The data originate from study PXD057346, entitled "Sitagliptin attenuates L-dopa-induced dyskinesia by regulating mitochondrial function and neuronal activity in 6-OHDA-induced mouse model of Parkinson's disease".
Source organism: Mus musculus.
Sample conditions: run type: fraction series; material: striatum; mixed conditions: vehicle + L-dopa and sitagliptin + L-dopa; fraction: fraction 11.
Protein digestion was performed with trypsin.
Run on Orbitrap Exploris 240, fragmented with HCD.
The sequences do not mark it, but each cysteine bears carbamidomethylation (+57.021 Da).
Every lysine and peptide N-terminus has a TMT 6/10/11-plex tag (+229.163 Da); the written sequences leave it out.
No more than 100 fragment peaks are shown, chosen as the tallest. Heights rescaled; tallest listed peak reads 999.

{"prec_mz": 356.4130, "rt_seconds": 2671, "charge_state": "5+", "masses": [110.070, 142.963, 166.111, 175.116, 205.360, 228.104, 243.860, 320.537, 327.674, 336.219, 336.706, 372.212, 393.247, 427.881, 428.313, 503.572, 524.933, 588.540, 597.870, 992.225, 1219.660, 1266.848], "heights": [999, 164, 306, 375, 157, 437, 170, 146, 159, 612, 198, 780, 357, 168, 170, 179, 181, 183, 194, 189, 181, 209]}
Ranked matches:
- RIEDLHLLVERR: 0.90
Elemental formula: C75[13C]4H137N24[15N]O21; Error: -13.4 ppm; Intensity explained: 46%; Bonds covered: 5 of 11; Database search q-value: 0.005; Organism: Mus musculus; Measured neutral mass: 1777.029 Da; Residues whose order the peaks leave open: R1-D4, L5-H6, L8-E10
Assigned peaks:
110.07,imm(H)
166.11,y2++
175.12,y1
336.71,y5++
372.21,b4++
393.25,y6++